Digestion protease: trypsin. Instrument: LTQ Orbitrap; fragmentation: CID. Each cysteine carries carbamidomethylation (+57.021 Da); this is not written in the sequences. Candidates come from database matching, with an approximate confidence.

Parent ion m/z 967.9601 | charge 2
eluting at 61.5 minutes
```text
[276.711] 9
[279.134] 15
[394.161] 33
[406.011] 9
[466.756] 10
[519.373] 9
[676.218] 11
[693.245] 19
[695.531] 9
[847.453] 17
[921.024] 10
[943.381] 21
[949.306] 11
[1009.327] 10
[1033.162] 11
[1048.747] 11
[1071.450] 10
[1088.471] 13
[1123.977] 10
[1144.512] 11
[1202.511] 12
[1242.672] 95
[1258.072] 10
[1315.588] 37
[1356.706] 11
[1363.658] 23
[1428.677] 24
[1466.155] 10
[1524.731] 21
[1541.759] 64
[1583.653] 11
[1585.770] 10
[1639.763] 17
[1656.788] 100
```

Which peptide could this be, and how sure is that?
- DAYDNNPGLQNLLLDPY 99%

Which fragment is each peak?
| m/z | ion |
|---|---|
| 279.134 | y2 |
| 394.161 | y3 |
| 676.218 | b6-NH3 |
| 693.245 | b6 |
| 847.453 | y7 |
| 943.381 | b9-NH3 |
| 1071.450 | b10-NH3 |
| 1088.471 | b10 |
| 1202.511 | b11 |
| 1242.672 | y11 |
| 1315.588 | b12 |
| 1356.706 | y12 |
| 1428.677 | b13 |
| 1524.731 | b14-NH3 |
| 1541.759 | b14 |
| 1585.770 | y14 |
| 1639.763 | b15-NH3 |
| 1656.788 | b15 |